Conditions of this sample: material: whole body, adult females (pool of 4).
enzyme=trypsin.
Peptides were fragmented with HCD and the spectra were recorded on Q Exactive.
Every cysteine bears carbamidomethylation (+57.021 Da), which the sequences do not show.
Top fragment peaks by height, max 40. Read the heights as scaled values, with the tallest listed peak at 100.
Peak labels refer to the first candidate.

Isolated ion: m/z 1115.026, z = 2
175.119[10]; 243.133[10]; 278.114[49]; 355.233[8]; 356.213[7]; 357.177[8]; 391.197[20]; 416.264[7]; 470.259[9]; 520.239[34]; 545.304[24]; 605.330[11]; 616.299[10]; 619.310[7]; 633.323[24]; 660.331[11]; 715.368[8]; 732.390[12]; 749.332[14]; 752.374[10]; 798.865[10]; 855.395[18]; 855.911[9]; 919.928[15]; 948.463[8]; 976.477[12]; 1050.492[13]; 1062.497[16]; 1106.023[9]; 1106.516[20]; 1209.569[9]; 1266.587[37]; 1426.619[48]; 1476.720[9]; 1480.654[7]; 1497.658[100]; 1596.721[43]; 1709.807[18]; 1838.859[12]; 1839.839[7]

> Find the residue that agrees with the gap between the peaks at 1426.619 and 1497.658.
For a gap of 71.039, the match is alanine (A), with residue mass 71.037.

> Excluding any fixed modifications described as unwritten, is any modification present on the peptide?
No modifications to list.

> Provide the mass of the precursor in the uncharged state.
Applying (m/z − 1.00728) × 2 yields 2228.037 Da.

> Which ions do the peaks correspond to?
1497.66 y12, 278.11 b2, 1426.62 y11, 1596.72 y13, 1266.59 y10, 520.24 b4, 633.32 b5, 545.30 y4, 391.20 b3, 1106.52 precursor-NH3^2, 1709.81 y14, 1062.50 y8, 919.93 y15^2, 749.33 y12^2, 1838.86 y15, 976.48 y16^2, 732.39 b6, 660.33 y5, 605.33 a5, 798.87 y13^2, 616.30 b5-NH3, 175.12 y1, 243.13 IE internal, 1209.57 y9, 470.26 NIEL internal, 1106.02 precursor-H2O^2, 948.46 y7, 357.18 NIE internal, 715.37 b6-NH3, 416.26 y3

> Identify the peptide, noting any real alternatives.
YNIELVACGFNCKDEQLR (firm)

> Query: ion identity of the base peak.
Peak at m/z 1497.658, assigned y12: the last 12 residues (ACGFNCKDEQLR), charge 1+.